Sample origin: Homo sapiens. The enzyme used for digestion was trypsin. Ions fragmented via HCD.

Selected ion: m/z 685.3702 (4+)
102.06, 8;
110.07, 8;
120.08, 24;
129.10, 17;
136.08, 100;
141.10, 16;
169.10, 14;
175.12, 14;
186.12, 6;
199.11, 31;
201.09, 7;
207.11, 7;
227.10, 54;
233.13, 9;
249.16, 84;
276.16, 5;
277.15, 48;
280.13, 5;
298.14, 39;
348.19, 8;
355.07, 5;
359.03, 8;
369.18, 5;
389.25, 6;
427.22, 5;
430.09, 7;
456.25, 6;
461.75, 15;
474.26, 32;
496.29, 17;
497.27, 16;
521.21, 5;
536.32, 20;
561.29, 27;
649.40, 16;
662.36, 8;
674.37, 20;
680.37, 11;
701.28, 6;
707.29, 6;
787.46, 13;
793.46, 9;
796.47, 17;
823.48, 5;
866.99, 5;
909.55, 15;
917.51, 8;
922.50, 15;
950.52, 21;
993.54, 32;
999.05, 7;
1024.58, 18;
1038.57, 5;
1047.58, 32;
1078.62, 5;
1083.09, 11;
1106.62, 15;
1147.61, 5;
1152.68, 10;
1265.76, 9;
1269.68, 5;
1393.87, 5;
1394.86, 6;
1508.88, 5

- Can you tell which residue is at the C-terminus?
  It is arginine (R).

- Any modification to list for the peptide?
  No.

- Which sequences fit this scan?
  IYAPEAPYTSHDKLKDIFLFITR [99%]

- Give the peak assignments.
  imm(E) 102.06; imm(H) 110.07; imm(F) 120.08; imm(Y) 136.08; int AP-CO 141.10; int AP 169.10; y1 175.12; y3-H2O^2+ 186.12; int PE-CO 199.11; int EA 201.09; int PE 227.10; a2 249.16; b2 277.15; int APE-H2O 280.13; int APE 298.14; b3 348.19; int APEA 369.18; y3 389.25; y4 536.32; y5 649.40; y6 796.47; y13^2+ 823.48; y14^2+ 866.99; y7 909.55; y15^2+ 917.51; y16^2+ 999.05; y8 1024.58; y17-H2O^2+ 1038.57; y17^2+ 1047.58; y18^2+ 1083.09; y19^2+ 1147.61; y9 1152.68; y10 1265.76; y11 1393.87; y11 M+1 1394.86; y12 1508.88